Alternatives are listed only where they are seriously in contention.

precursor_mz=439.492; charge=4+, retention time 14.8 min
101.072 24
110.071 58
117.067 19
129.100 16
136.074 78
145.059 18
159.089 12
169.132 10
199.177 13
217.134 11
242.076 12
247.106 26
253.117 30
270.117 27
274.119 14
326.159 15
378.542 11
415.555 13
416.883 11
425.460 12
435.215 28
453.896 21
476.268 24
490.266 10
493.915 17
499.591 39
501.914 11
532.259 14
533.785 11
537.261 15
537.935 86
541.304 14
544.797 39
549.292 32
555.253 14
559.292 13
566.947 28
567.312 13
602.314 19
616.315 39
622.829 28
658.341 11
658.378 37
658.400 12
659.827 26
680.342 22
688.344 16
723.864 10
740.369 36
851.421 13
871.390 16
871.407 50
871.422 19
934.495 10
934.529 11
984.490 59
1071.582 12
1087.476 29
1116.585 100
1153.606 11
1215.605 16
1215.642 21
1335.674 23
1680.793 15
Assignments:
270.117	y3
555.253	y6
740.369	y8
871.407	y9
984.490	y10
549.292	y11²⁺
658.378	b6
541.304	b5-H2O
110.071	immonium H
Sequence: TDKTLVLLMGKEGVHGG (0.90)
Elemental formula: C76H131N21O24S; Theoretical neutral mass: 1753.9397 Da; Intensity explained: 21%; Bond coverage: 6 of 16; Protein match: Profilin-1 (PFN1, P07737); Location: 106-122; Observed mass: 1753.939 Da

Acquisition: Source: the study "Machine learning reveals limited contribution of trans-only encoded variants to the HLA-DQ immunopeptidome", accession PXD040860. Sample source (organism): Homo sapiens. Sample conditions: run type: fraction series; strain: IHW09004; material: HLA-homozygous B lymphoblastoid cells; medium: RPMI with 15% fetal bovine serum and sodium pyruvate; extract: HLA-DQ-bound peptides (SPVL3 antibody affinity eluate); fraction: RP-HPLC fraction 21. The analysis was done without digesting the sample with a protease. Measured on TripleTOF 5600.